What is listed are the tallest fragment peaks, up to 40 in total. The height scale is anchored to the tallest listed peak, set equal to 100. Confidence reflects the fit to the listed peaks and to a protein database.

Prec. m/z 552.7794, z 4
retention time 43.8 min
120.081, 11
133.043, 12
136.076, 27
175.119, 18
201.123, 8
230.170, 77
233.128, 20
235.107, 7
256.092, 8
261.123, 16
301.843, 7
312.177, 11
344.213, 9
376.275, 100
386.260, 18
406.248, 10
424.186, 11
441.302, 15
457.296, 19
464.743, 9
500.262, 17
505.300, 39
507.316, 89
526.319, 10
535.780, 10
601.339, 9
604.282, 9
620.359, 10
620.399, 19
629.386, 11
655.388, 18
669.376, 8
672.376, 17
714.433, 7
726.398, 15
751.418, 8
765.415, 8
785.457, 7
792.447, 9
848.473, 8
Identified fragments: Imm-C(cam) (133.043); Imm-Y (136.076); intact tag (230.170); PY-CO internal (233.128); YA internal (235.107); PY internal (261.123); y1 (376.275); PYY internal (424.186); b2-CH4SO (441.302); b5^2 (464.743); b6^2 (500.262); b2 (505.300); y2 (507.316); b7^2 (535.780); y3 (620.399); b4 (765.415); y5 (792.447)
Proposed peptide: M(ox)K(tmt)PYYAADC(cam)AGDLMK(tmt)
ID confidence: almost certain, 98%
Formula: C91[13C]8H156N20[15N]2O28S3
Calculated mass: 2207.0831 Da
Explained intensity: 66%
Bonds covered: 9 of 14
Protein: Hemocyanin type 1 (A0A7R6RYX0)
Protein positions: 3147-3161
Precursor neutral mass: 2207.088 Da
Order not shown by the fragments: M1-K2, P3-Y4, D8-A10, G11-D12

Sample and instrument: Origin (species): Haliotis discus hannai. Sample details: run type: fraction series; material: cerebral ganglion; time of day: 00:00 (group D) and 12:00 (group L) mixed in TMT set. Digested with trypsin. Instrument and fragmentation method: LTQ FT, HCD.